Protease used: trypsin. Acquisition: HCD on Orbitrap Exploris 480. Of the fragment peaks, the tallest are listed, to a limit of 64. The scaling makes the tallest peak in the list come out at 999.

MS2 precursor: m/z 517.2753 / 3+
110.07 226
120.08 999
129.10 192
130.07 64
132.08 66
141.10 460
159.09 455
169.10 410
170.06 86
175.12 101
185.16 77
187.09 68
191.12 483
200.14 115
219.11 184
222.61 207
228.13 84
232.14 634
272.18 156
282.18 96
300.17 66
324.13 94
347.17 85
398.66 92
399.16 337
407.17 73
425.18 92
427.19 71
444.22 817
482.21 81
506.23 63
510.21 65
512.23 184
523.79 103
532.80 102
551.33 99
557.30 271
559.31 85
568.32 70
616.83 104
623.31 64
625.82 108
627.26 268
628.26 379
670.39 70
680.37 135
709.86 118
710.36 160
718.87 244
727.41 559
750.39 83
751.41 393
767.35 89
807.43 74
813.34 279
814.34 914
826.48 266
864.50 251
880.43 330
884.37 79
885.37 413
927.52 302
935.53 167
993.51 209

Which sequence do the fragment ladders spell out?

The precursor sits at m/z 517.2753 with charge 3+, so the neutral mass is 1548.804 Da.

Start at 19.018 (water plus a proton) and follow the y series from the C-terminus:
y1 175.12: +156.10 = R
y2 232.14: +57.02 = G
y3 347.17: +115.03 = D
y4 444.22: +97.05 = P
y5 557.30: +113.08 = L/I
y6 670.39: +113.09 = L/I
y7 727.41: +57.02 = G
y8 826.48: +99.07 = V
y9 927.52: +101.04 = T
Taking the last y ion from MH+ leaves 622.29 = residues not identified by this step

b series read N-terminus first; origin at a proton (1.007):
b2 300.17: +299.16 = a mass that would fit L/I + W
b(n) 880.43: +580.26 = residues not identified by this step
b(n) 993.51: +113.08 = L/I

Given the precursor mass, the b ion at 300.17 and the y ion at 927.52 break bonds that are 323.13 apart: a mass that would fit H + W

So far the sequence reads [gap 299.16][gap 323.13]TVGLLPDGR, with masses in place of the unread parts. L is written for L/I.

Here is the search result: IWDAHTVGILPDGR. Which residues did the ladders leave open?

- IW: calculated 299.163, observed 299.16
- DAH: calculated 323.123, observed 323.13
Whole peptide: calculated 1548.805 Da, measured 1548.804.

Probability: 99%
Peaks accounted for:
110.07  immonium H
159.09  immonium W
175.12  y1
222.61  y4^2+
232.14  y2
272.18  a2
300.17  b2
324.13  int. DAH
347.17  y3
425.18  int. DAHT
427.19  y4-17
444.22  y4
510.21  int. WDAH
523.79  y10-18^2+
532.80  y10^2+
557.30  y5
559.31  y11-18^2+
568.32  y11^2+
616.83  y12-18^2+
625.82  y12^2+
670.39  y6
709.86  y13-18^2+
710.36  y13-17^2+
718.87  y13^2+
727.41  y7
826.48  y8
880.43  b8
927.52  y9
993.51  b9